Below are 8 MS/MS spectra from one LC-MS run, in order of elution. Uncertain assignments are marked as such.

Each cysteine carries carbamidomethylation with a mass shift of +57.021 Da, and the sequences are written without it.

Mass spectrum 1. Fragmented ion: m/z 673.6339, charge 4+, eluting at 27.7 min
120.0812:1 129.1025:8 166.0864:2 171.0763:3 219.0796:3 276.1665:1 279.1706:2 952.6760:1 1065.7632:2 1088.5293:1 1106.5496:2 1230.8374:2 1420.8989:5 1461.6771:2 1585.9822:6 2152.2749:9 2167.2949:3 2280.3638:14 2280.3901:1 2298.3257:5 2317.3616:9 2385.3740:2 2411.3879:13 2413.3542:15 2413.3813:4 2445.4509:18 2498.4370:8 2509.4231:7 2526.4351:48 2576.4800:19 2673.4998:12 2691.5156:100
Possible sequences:
- DMKVRKCSTPEEIKKRKKAVIF, 90%
PTMs: only the fixed ones
Elemental formula: C118H207N35O32S2
Error: -0.8 ppm
Cleavages seen: 7 of 21
Source protein: Destrin (Dstn, Q9R0P5)
Organism: Mus musculus
Neutral mass: 2690.506 Da
Order taken from the database: V4-T9, P10-E12, I13-V20
Fragment matches: 2691.5156 p | 2526.4351 b21 | 2576.4800 y21 | 2445.4509 y20 | 2413.3542 b20 | 2317.3616 y19 | 2498.4370 a21 | 2509.4231 b21-NH3 | 1585.9822 y13 | 219.0796 a2 | 1106.5496 b9 | 166.0864 y1 | 279.1706 y2 | 2385.3740 a20 | 1230.8374 y10 | 1461.6771 b12 | 120.0812 imm. F | 1088.5293 b9-H2O

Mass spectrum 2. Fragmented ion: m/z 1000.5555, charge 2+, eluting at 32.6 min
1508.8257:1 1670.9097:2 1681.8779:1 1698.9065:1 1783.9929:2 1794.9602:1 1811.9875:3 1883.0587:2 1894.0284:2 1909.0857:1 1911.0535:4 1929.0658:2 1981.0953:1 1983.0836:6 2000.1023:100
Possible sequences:
- SRRAEEKIKGVGGACVLVA, 60%
- something unlisted, 40%
Neutral mass: 1999.096 Da
Fragment matches: 2000.1023 p | 1911.0535 b18 | 1811.9875 b17 | 1883.0587 a18 | 1670.9097 a16 | 1783.9929 a17 | 1894.0284 b18-NH3 | 1794.9602 b17-NH3 | 1698.9065 b16 | 1681.8779 b16-NH3

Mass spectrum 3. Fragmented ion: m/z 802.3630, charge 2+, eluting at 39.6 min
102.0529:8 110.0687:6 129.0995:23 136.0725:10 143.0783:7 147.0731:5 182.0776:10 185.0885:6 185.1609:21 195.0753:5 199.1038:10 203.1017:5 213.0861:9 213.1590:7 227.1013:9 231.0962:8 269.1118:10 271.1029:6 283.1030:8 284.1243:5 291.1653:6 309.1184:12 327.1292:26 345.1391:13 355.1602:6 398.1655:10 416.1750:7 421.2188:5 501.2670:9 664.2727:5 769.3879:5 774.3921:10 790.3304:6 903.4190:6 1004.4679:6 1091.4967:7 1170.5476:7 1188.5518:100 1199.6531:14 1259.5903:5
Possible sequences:
- ETNAPSTIRDYSSY, 99%
PTMs: none
Elemental formula: C68H102N18O27
Error: -2.9 ppm
Cleavages seen: 9 of 13
Source protein: Keratin, type I cytoskeletal 20 (Krt20, Q9D312)
Organism: Mus musculus
Neutral mass: 1602.711 Da
Order taken from the database: E1-T2, R9-S12
Fragment matches: 1188.5518 y10 | 327.1292 b3-H2O | 345.1391 b3 | 398.1655 b4-H2O | 182.0776 y1 | 269.1118 y2 | 213.0861 b2-H2O | 231.0962 b2 | 1091.4967 y9 | 1170.5476 y10-H2O | 416.1750 b4 | 790.3304 y6 | 1004.4679 y8 | 903.4190 y7 | 1259.5903 y11 | 203.1017 a2

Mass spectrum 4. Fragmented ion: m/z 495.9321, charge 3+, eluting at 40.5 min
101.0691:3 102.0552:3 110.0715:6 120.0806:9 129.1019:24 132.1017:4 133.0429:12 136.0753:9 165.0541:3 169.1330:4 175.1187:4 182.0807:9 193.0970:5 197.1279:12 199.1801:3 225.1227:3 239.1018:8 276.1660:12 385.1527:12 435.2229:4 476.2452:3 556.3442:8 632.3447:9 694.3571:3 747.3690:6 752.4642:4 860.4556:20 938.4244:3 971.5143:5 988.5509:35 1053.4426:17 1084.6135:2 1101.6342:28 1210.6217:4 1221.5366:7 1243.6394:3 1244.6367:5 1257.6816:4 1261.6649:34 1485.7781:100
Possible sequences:
- (pyro)-QLCLKIDRAETR, 99%
PTMs: cyclisation to pyroglutamate on the N-terminus
Elemental formula: C62H108N20O20S
Error: -1.7 ppm
Cleavages seen: 9 of 11
Source protein: PDZ and LIM domain protein 3 (Pdlim3, O70209)
Organism: Mus musculus
Neutral mass: 1484.774 Da
Order taken from the database: Q1-L2, A9-E10
Fragment matches: 1485.7781 p | 988.5509 y8 | 1261.6649 y10 | 1101.6342 y9 | 860.4556 y7 | 276.1660 y2 | 385.1527 b3 | 133.0429 imm. C(cam) | 197.1279 a2 | 632.3447 y5 | 747.3690 y6 | 1244.6367 y10-NH3 | 175.1187 y1 | 1210.6217 b10 | 102.0552 imm. E | 225.1227 b2 | 101.0691 imm. Q | 476.2452 y4 | 1084.6135 y9-NH3

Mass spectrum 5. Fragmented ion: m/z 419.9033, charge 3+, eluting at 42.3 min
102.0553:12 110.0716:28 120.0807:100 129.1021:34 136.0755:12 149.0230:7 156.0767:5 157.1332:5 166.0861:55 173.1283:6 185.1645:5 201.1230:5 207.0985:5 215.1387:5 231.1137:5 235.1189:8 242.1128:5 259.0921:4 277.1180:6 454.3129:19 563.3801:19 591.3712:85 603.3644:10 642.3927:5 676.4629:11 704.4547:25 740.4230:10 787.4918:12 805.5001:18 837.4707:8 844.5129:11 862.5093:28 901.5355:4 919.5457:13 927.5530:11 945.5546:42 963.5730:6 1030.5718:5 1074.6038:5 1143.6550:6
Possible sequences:
- RILAHLTGTEF, 99%
PTMs: none
Elemental formula: C57H92N16O16
Error: +0.3 ppm
Cleavages seen: 6 of 10
Source protein: PDZ and LIM domain protein 7 (Pdlim7, Q3TJD7)
Organism: Mus musculus
Neutral mass: 1256.688 Da
Order taken from the database: R1-A4, G8-T9
Fragment matches: 120.0807 imm. F | 591.3712 b5 | 166.0861 y1 | 945.5546 b9-H2O | 110.0716 imm. H | 704.4547 b6 | 454.3129 b4 | 563.3801 a5 | 805.5001 b7 | 102.0553 imm. E | 787.4918 b7-H2O | 676.4629 a6 | 844.5129 b8-H2O | 277.1180 y2-H2O | 963.5730 b9 | 1074.6038 b10-H2O | 215.1387 internal-LT

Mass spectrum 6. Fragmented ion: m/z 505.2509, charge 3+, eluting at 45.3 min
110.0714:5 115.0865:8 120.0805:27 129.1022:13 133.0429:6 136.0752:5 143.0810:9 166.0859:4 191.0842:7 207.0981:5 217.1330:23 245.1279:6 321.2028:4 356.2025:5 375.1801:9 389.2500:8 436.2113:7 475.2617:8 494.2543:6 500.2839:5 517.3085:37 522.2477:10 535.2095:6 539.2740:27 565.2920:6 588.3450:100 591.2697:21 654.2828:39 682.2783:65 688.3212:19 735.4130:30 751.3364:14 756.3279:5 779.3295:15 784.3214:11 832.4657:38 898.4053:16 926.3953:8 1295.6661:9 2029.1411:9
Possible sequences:
- SMRFCPFAQRTL, 99%
PTMs: only the fixed ones
Elemental formula: C66H104N20O17S2
Error: -1.4 ppm
Cleavages seen: 8 of 11
Source protein: Glutathione S-transferase omega-1 (Gsto1, O09131)
Organism: Mus musculus
Neutral mass: 1512.731 Da
Order taken from the database: S1-M2, R10-L12
Fragment matches: 588.3450 y5 | 682.2783 b5 | 654.2828 a5 | 832.4657 y7 | 517.3085 y4 | 735.4130 y6 | 120.0805 imm. F | 217.1330 internal-PF-CO | 898.4053 a7 | 779.3295 b6 | 751.3364 a6 | 522.2477 b4 | 1295.6661 y10 | 375.1801 b3 | 389.2500 y3 | 926.3953 b7 | 191.0842 a2 | 133.0429 imm. C(cam) | 494.2543 a4 | 245.1279 internal-PF | 500.2839 y4-NH3 | 356.2025 internal-AQR

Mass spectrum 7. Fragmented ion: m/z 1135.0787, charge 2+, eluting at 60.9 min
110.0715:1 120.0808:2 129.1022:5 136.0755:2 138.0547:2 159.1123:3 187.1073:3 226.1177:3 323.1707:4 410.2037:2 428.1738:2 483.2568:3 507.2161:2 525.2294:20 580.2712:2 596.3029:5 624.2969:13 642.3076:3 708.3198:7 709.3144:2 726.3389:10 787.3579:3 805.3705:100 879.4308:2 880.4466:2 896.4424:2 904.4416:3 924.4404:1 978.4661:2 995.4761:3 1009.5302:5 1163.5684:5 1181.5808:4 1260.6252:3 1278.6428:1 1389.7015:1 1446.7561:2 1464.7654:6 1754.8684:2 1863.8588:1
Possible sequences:
- GLIPGSLQNEPTASVPPQSDVY, 60%
- something unlisted, 40%
Neutral mass: 2268.143 Da
Fragment matches: 805.3705 y7 | 525.2294 internal-PPQSD | 624.2969 internal-PPQSDV | 708.3198 y6 | 1464.7654 b15 | 1163.5684 y11 | 1009.5302 b10 | 323.1707 internal-PPQ | 226.1177 internal-PQ | 1260.6252 y12 | 483.2568 internal-PGSLQ | 187.1073 internal-SV | 904.4416 y8 | 159.1123 internal-SV-CO | 787.3579 y7-H2O | 410.2037 internal-PPQS | 1446.7561 b15-H2O | 136.0755 imm. Y

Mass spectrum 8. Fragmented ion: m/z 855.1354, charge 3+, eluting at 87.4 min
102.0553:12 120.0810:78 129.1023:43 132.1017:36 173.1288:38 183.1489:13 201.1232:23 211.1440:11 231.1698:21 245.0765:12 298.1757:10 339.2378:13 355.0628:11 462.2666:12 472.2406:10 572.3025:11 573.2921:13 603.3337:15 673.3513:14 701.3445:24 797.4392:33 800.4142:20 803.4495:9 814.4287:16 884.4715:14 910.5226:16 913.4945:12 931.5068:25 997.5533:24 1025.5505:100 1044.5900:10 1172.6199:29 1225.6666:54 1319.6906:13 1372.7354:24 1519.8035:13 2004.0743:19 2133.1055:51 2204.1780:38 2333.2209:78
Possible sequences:
- SLPIKESEIIDFFLGASLKDEVL, 98%
PTMs: none
Elemental formula: C119H191N25O37
Error: +0.4 ppm
Cleavages seen: 13 of 22
Source protein: Small ribosomal subunit protein uS5 (Rps2, P25444)
Organism: Mus musculus
Neutral mass: 2562.384 Da
Order taken from the database: S1-L2, I4-E8, I10-D11, G15-A16, S17-L18, K19-D20
Fragment matches: 120.0810 imm. F | 2333.2209 b21 | 1225.6666 b11 | 2204.1780 b20 | 173.1288 a2 | 132.1017 y1 | 931.5068 y9 | 1372.7354 b12 | 997.5533 b9 | 201.1232 b2 | 231.1698 y2 | 603.3337 y5 | 884.4715 b8 | 183.1489 internal-LP-CO | 339.2378 internal-PIK | 1519.8035 b13 | 102.0553 imm. E | 245.0765 internal-DE | 913.4945 y9-H2O | 211.1440 internal-LP | 1044.5900 y10 | 298.1757 b3 | 472.2406 internal-KDEV | 803.4495 y7

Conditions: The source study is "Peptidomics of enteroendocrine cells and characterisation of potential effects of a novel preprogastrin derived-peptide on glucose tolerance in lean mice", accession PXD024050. The sample was obtained from Mus musculus. Protease treatment was omitted before the peptides were measured. The data come from Q Exactive.